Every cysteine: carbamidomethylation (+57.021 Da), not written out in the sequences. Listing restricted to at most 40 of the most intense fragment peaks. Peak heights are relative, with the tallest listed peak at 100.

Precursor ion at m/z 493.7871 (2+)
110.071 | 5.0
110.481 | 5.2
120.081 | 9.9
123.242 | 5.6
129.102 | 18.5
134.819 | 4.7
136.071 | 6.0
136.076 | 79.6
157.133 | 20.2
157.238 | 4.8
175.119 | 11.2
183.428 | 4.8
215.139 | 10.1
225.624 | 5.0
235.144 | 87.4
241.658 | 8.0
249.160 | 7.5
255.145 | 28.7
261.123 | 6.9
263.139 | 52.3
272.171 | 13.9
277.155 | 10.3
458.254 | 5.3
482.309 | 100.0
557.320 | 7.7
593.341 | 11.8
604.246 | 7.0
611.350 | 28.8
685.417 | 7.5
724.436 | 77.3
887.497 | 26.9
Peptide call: VYLEPLPR (99%)
Elemental formula: C47H75N11O12; Calculated mass: 985.5597 Da; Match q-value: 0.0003; From protein: Alpha-2-macroglobulin (A2M, Q7SIH1); Protein's organism: Bos taurus; Peptide ends: one end was not made by the enzyme; Residues whose order the peaks leave open: P5-L6
Labelled peaks: 136.076: imm(Y); 175.119: y1; 235.144: a2; 241.658: y4 2+; 249.160: internal YL-CO; 255.145: y2-NH3; 263.139: b2; 272.171: y2; 277.155: internal YL; 482.309: y4; 593.341: y5-H2O; 611.350: y5; 724.436: y6; 887.497: y7

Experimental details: Taxonomy: Homo sapiens. Sample details: strain: TC-71; material: extracellular vesicles from cell culture medium; health: Ewing sarcoma; medium: IMDM with 10% vesicle-depleted fetal bovine serum; time: 24 h conditioning; extract: RIPA lysate, tryptic digest. Digestion was done with trypsin. Mass spectrometer used: Q Exactive.